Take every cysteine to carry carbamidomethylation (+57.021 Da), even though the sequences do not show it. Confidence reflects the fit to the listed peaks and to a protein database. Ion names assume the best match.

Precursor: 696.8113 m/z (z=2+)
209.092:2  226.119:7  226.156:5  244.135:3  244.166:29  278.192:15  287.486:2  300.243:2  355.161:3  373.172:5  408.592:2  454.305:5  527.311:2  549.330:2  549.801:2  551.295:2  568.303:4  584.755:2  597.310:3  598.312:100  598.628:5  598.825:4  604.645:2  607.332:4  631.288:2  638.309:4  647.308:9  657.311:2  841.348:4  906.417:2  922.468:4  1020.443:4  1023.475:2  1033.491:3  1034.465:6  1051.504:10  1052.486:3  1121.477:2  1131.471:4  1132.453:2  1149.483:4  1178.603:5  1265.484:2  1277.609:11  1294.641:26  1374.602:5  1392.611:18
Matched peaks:
- y(2) +PK, 244.166
- y(4) +PL, 454.305
- y(8), 906.417
- y(9) +N, 1020.443
- y(10) +E, 1149.483
- y(11) +K, 1277.609
- b(3) +DKE, 373.172
- y(2)-H2O, 226.156
- y(9)-H3PO4, 922.468
- y(10)-H3PO4, 1051.504
- y(10)-H2O, 1131.471
- b(2)-H2O, 226.119
- b(3)-H2O, 355.161
- b(8)-H3PO4, 841.348
- b(10)-NH3, 1132.453
- parent, 1392.611
Putative peptide: DKENGNNS(ph)PLPK
Probability correct: 99%
Modifications: phosphorylation on S8 | Calculated monoisotopic mass: 1391.6082 Da | Precursor mass error: -0.1 ppm | Explained intensity: 34% | Protein match: Protein FAM117B (FAM117B, Q6P1L5) | Location: 442-453 | Observed mass: 1391.608 Da

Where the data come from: The sample was prepared from Homo sapiens. Digestion: trypsin. Source instrument: Q Exactive HF-X. The peak lists were processed by MaxQuant, which moves fragments of known charge to their 1+ m/z.